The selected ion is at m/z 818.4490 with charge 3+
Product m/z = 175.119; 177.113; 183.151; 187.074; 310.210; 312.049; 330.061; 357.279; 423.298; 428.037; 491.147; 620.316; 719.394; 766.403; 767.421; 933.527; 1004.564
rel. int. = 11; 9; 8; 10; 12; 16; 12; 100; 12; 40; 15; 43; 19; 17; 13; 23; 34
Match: PLVIIAEDVEGEALATLVVNTMR
Confidence: 0.90
Precursor mass error: +0.2 ppm | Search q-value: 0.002 | Observed mass: 2452.325 Da
Explained peaks: 175.119: y1; 183.151: a2; 310.210: b3; 423.298: b4; 620.316: y5; 719.394: y6; 933.527: y8; 1004.564: y9

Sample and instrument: This one is from Klebsiella pneumoniae. The sample: extract: phosphopeptide enrichment. The digest was prepared with trypsin. Mass spectrometer: TripleTOF 5600.